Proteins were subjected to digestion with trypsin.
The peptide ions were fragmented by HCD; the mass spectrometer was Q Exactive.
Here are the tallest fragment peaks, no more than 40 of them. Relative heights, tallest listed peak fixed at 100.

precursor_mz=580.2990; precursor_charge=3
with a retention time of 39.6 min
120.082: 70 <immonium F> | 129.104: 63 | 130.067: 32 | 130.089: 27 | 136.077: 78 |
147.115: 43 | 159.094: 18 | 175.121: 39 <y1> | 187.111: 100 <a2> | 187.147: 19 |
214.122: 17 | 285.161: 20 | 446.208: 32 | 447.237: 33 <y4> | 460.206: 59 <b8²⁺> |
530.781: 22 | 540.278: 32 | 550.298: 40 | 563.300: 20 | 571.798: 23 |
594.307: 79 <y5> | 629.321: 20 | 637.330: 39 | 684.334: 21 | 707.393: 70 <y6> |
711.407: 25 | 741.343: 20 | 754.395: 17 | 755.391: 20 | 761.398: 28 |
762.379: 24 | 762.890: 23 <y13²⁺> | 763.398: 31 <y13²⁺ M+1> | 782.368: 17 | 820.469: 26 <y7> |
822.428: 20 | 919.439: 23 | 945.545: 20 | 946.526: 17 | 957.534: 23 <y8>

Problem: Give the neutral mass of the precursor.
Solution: Taking the proton mass 1.00728 off the m/z and then multiplying by 3 gives 1737.875 Da.

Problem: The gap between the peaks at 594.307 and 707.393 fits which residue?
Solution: The match is leucine or isoleucine (L/I): gap 113.086, residue mass 113.084.

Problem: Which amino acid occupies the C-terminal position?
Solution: R, arginine.

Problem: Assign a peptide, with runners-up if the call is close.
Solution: DVEDHSVHLLFSANR
Probability correct: 99%
Competing matches: n/a

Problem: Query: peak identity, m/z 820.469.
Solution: The peak at m/z 820.469 is the ion y7, which here means the last 7 residues (LLFSANR), charge 1+.

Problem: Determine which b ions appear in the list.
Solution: b8.

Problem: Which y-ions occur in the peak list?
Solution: y1, y4, y5, y6, y7, y8 and y13.

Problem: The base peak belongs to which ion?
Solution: You are looking at a2 at m/z 187.111, which corresponds to the first 2 residues (DV), charge 1+, minus CO.